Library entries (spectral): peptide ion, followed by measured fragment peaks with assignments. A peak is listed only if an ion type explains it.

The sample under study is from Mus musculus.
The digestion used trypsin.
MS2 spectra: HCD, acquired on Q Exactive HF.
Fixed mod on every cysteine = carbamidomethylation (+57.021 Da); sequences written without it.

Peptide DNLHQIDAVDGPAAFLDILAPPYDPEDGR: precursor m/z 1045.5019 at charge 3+
573.260;1.000 y5,
523.230;0.530 y9++,
232.139;0.338 y2,
1116.490;0.314 y10,
1006.489;0.226 b9,
709.335;0.181 b14++,
673.816;0.175 b13++,
1121.520;0.172 b10,
1178.538;0.169 b11,
907.421;0.142 b8,
1229.573;0.140 y11,
948.399;0.135 y8,
608.274;0.113 b5,
721.359;0.109 b6,
120.081;0.106 immonium F,
376.188;0.102 int(FLD),
1417.657;0.101 b14,
473.199;0.100 int(PPYD),
836.387;0.088 b7,
1346.630;0.080 b13,
474.704;0.079 y8++,
447.221;0.075 int(AFLD),
1027.444;0.074 y9-H2O,
782.870;0.067 b15++,
615.309;0.065 int(PAAFLD),
638.298;0.064 b12++,
341.144;0.061 int(DGPA),
272.123;0.057 int(VDG),
1028.433;0.056 y9-NH3,
169.096;0.053 int(PA),
270.107;0.050 int(DGP),
664.812;0.050 b13-H2O++,
700.324;0.050 b14-H2O++,
226.117;0.049 int(GPA),
347.165;0.048 y3,
851.345;0.047 y7,
480.218;0.045 b4,
1457.689;0.044 y13,
240.133;0.044 int(PAA),
219.112;0.044 int(AF),
688.284;0.044 y6,
589.770;0.043 b11++,
1564.731;0.040 b15,
342.199;0.039 int(LDI),
141.102;0.038 int(PA-CO),
2090.045;0.036 b20,
229.117;0.035 int(ID),
1792.852;0.034 b17,
201.122;0.033 int(ID-CO),
297.154;0.030 int(GPAA),
233.164;0.029 int(FL-CO),
261.158;0.027 int(FL)
Confidence: 0.99

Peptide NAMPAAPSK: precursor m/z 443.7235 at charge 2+
129.102;1.000 y1-H2O,
331.195;0.826 y3,
147.112;0.788 y1,
158.092;0.703 a2,
570.321;0.678 y6,
130.086;0.509 y1-NH3,
186.086;0.500 b2,
402.232;0.243 y4,
317.126;0.190 b3,
240.134;0.180 int(PAA),
234.144;0.173 y2,
313.185;0.146 y3-H2O,
256.128;0.120 int(APS),
285.664;0.113 y6++,
701.365;0.106 y7,
300.099;0.101 b3-NH3
Confidence: 0.99